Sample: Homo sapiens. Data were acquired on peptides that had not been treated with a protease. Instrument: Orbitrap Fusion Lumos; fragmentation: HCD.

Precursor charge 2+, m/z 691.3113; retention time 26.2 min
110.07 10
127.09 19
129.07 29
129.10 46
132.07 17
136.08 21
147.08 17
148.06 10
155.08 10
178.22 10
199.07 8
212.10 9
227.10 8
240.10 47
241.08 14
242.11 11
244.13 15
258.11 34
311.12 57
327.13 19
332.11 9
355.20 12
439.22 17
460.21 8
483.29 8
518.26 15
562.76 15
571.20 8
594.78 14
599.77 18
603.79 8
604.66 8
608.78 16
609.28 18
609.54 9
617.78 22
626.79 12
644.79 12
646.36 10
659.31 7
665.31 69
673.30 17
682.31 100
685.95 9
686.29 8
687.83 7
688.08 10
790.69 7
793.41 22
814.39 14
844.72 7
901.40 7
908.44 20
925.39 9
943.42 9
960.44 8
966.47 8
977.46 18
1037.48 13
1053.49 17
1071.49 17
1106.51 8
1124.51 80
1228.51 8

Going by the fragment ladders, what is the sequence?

At charge 2+, a precursor m/z of 691.3113 gives a neutral mass of 1380.608 Da.

With water plus a proton (19.018) as the starting point, the y ladder from the C-terminus reads:
y1 148.06: +129.04 = E
y2 311.12: +163.06 = Y
y3 439.22: +128.10 = K
y5 665.31: +226.09 = a gap that may be E + P (this step gives no order)
y6 793.41: +128.10 = K
y7 908.44: +115.03 = D
y8 1037.48: +129.04 = E
y9 1124.51: +87.03 = S
Whole peptide (MH+) minus the last y ion: 257.11 = a gap that may be A + W, or E + Q (this step gives no order)

Reading the b ions from the N-terminus, with a proton (1.007) as the start:
b2 258.11: +257.10 = a gap that may be A + W, or E + Q (this step gives no order)
b ion 1071.49: +813.38 = residues left unassigned
Gap between the last b ion and the whole peptide (MH+, less water): 292.11 = a gap that may be E + Y (this step gives no order)

The steps fix [257.10 Da]SEDK[226.09 Da]KYE, where a mass stands for residues that they leave open.

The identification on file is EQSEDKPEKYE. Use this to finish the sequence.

257.10 Da is EQ, whose residues add up to 257.101.
226.09 Da is PE, whose residues add up to 226.095.
Total: 1380.605 Da calculated, 1380.608 Da from the precursor.

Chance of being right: 99%
Peak identities:
136.08: imm Y
148.06: y1
227.10: int PE
240.10: b2-H2O
241.08: b2-NH3
244.13: int DK
258.11: b2
311.12: y2
327.13: b3-H2O
332.11: int SED
355.20: int KPE
439.22: y3
460.21: int SEDK
483.29: int KPEK
518.26: int PEKY
562.76: y9^2
571.20: b5-H2O
608.78: b10-H2O^2
609.28: b10-H2O^2 iso1
617.78: b10^2
626.79: y10^2
665.31: y5
682.31: precursor-H2O^2
793.41: y6
908.44: y7
925.39: b8-H2O
1037.48: y8
1053.49: b9-H2O
1071.49: b9
1106.51: y9-H2O
1124.51: y9